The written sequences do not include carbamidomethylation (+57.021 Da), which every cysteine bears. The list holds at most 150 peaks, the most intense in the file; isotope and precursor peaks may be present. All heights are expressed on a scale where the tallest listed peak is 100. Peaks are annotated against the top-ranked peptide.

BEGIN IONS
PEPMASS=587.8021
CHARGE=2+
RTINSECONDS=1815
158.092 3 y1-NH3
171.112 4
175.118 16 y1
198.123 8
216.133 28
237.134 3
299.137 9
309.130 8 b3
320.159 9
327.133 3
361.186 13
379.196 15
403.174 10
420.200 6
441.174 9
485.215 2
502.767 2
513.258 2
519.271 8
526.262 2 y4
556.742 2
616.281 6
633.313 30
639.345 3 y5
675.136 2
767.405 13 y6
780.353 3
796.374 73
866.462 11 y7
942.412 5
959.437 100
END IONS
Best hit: NGHVQLSTYR, probability 90%
Matched intensity: 14% | Bond coverage: 5 of 9 | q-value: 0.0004 | Source protein: Complement component C9 (c9, A0A1S3LT49) | Position in protein: 296-305 | Organism: Salmo salar | Measured neutral mass: 1173.590 Da | Peptide ends: one end was not made by the enzyme | Residues whose order the peaks leave open: N1-H3, S7-Y9

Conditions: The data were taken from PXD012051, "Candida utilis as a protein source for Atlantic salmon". This sample is of Salmo salar origin. Conditions of this sample: material: blood plasma. The digesting enzyme was trypsin. The peptides were measured on Q Exactive.